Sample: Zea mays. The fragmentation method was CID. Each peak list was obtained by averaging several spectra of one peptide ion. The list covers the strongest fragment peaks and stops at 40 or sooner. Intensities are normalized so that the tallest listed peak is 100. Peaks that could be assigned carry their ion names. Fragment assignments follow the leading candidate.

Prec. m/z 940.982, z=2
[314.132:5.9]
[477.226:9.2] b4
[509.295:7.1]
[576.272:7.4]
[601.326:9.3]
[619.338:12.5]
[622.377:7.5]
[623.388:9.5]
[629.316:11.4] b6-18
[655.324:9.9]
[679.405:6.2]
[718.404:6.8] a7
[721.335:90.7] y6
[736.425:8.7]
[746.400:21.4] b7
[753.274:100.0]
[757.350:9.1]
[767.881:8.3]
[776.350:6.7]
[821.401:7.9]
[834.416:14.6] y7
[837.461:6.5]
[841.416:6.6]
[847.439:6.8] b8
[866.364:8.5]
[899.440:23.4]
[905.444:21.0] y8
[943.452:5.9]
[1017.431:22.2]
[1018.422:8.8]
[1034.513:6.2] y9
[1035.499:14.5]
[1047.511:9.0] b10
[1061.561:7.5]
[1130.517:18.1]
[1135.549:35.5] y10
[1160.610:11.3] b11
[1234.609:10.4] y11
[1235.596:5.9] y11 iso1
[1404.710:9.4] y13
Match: VTFEGLVTEALPNGMFR
Confidence: highly likely, 90%
Mods: none
Formula: C85H133N21O25S
Calculated mass: 1879.9502 Da
Share of listed intensity explained: 44%
Cleavages seen: 7 of 16